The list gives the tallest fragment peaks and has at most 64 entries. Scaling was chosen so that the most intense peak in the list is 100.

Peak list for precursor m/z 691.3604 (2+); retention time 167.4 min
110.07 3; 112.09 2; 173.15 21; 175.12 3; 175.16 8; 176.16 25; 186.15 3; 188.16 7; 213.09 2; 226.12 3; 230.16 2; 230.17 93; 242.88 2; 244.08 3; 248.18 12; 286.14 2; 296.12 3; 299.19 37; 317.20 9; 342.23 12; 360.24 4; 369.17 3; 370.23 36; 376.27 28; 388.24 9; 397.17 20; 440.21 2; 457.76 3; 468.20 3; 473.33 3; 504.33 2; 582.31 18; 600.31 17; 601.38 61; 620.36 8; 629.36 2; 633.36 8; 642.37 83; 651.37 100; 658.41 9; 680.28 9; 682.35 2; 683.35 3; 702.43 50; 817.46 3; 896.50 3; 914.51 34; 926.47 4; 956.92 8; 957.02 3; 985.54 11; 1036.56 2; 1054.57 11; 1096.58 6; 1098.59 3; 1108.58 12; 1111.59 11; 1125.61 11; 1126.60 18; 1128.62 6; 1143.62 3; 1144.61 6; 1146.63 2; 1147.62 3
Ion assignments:
mz,ion
376.27,y1 +K(+229.16)
504.33,y2 +Q
601.38,y3 +P
702.43,y4 +T
817.46,y5 +D
914.51,y6 +P
457.76,y6++
985.54,y7 +A
397.17,b1 +(+229.16)-S(+79.97)
468.20,b2 +A
680.28,b4 +PD
896.50,y6-H2O
370.23,b2-H3PO4
582.31,b4-H3PO4
683.35,b5-H3PO4
369.17,a1
440.21,a2
642.37,p-H3PO4++
682.35,p-H2O++
213.09,PD internal
226.12,PQ internal
230.17,whole tag
Sequence: (+229.16)-S(+79.97)APDTPQK(+229.16) - very strong, 99%
PTMs: a TMT 6/10/11-plex tag on the N-terminus, phosphorylation on S1 and a TMT 6/10/11-plex tag on K8
Theoretical neutral mass: 1380.7056 Da
Error: +0.5 ppm
Intensity explained: 53%
Bond coverage: 7 of 7
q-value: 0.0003
Source protein: Uncharacterized protein (CHLRE_09g389150v5, A0A2K3DDM6)
Location: 657-664
Species: Chlamydomonas reinhardtii
Measured neutral mass: 1380.706 Da
Order taken from the database: none

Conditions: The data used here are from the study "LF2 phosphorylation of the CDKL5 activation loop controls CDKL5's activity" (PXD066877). The sample analysed here came from Chlamydomonas reinhardtii. Experimental condition: method: TMT 6-plex, Q Exactive Plus. The enzyme used for digestion was trypsin. Frag. method: HCD.